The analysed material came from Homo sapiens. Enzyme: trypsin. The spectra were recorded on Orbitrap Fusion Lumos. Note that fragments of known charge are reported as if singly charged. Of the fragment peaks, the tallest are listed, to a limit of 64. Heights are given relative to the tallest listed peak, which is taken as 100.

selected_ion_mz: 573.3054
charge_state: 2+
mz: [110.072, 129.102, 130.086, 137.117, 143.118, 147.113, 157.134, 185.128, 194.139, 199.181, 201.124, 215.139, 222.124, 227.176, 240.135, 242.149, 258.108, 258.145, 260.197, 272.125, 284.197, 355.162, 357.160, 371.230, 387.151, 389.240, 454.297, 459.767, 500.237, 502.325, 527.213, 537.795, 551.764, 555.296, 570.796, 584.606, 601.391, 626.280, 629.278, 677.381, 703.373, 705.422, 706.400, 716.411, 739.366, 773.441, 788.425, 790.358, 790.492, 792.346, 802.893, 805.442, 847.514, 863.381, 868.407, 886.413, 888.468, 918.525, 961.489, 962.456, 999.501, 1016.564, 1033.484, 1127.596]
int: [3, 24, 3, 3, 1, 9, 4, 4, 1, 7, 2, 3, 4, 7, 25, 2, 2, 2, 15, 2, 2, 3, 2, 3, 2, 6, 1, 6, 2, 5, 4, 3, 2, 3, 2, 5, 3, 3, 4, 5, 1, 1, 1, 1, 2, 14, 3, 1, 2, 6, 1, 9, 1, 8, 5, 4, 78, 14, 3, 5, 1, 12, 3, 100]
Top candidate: EKN[Deamidated]GDVIELK
Conf.: secure
Molecular formula: C49H84N12O19
Monoisotopic mass: 1144.5976 Da
Mass error: -1.2 ppm
Intensity explained: 48%
Cleavages seen: 8 of 9
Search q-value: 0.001
Residues the ladder does not order: G4-D5
Peak identities: 129.102 y(1)-H2O; 130.086 y(1)-NH3; 147.113 y(1); 240.135 b(2)-H2O; 258.145 b(2); 260.197 y(2); 272.125 internal GDV; 355.162 b(3)-H2O; 371.230 y(3)-H2O; 387.151 internal N[Deamidated]GDV; 389.240 y(3); 502.325 y(4); 527.213 b(5)-H2O; 601.391 y(5); 626.280 b(6)-H2O; 739.366 b(7)-H2O; 773.441 y(7); 868.407 b(8)-H2O; 886.413 b(8); 888.468 y(8); 999.501 b(9); 1016.564 y(9)